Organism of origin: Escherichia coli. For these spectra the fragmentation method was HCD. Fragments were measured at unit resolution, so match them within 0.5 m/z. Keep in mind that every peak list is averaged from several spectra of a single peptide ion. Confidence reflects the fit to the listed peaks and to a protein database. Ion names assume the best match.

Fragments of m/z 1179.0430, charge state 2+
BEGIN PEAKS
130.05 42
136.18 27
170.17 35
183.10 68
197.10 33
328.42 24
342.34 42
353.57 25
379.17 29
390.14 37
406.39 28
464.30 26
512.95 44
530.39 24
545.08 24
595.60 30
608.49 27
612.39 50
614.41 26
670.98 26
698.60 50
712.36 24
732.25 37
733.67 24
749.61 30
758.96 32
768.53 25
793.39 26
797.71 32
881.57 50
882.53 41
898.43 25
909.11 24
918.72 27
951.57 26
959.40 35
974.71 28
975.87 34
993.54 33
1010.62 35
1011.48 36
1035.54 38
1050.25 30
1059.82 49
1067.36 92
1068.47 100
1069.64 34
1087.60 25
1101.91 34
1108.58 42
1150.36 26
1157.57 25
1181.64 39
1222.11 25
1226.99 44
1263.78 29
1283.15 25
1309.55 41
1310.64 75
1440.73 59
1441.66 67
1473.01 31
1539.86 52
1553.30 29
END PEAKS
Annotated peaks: 390.14 is y3 | 1011.48 is y8 | 1068.47 is y9 | 1181.64 is y10 | 1310.64 is y11 | 1441.66 is y12 | 1035.54 is y18(2+) | 712.36 is y12-H2O(2+) | 898.43 is b8-H2O | 136.18 is immonium Y | 1069.64 is y9 iso1
Rank 1: WTPIMSTVMEIGYDN(+0.98)VESQR
Match probability: 90%
Theoretical neutral mass: 2356.0715 Da
Share of listed intensity explained: 21%
Cleavages seen: 7 of 19
Protein: Maltoporin (lamB, P02943)
Protein's organism: Escherichia coli
Order not fixed by the main ion series: W1-T2, P3-V8, Y13-E17, S18-R20